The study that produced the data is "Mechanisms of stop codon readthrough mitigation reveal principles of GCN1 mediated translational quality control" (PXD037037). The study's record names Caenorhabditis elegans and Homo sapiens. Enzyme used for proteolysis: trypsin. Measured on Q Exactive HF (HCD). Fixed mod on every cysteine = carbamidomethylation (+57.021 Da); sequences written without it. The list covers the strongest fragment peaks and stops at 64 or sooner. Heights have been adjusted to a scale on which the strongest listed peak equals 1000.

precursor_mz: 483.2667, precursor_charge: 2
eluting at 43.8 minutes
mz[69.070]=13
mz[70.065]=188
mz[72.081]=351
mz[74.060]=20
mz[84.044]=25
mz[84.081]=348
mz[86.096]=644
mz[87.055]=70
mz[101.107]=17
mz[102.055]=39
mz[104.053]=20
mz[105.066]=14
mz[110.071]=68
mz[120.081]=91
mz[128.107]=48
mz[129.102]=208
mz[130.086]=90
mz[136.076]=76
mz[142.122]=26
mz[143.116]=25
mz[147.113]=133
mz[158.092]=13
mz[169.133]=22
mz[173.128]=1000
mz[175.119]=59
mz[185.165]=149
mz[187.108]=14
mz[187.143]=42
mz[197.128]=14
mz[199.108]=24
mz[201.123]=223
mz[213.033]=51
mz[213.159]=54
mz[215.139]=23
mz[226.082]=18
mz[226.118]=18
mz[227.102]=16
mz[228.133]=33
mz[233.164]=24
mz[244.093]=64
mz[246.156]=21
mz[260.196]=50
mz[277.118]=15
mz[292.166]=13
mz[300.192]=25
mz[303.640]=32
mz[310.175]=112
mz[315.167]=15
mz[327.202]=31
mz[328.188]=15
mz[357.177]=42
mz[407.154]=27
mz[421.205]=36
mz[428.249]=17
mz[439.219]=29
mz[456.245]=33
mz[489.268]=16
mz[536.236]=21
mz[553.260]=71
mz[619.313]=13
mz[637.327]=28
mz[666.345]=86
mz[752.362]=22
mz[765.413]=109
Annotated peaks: y1 147.11 | y2 310.18 | y3 439.22 | y4 553.26 | y5 666.35 | y6 765.41 | b2 201.12 | b3 300.19 | y1-H2O 129.10 | y1-NH3 130.09 | y2-H2O 292.17 | y3-H2O 421.21 | y4-NH3 536.24 | a2 173.13 | int. IV-CO 185.17 | int. IV 213.16 | int. NE-H2O 226.08 | int. LN 228.13 | int. NE 244.09 | int. VLN 327.20 | int. LNE 357.18 | int. NEY 407.15 | int. VLNE 456.25 | immonium V 72.08 | immonium E-H2O 84.04 | immonium K-NH3 84.08 | immonium L/I 86.10 | immonium N 87.06 | immonium K 101.11 | immonium E 102.06 | immonium Y 136.08
Assignment: SIVLNEYK, probability 99%
Modified residues: none
Precursor error: -4.2 ppm
Share of listed intensity explained: 80%
Order taken from the database: S1-I2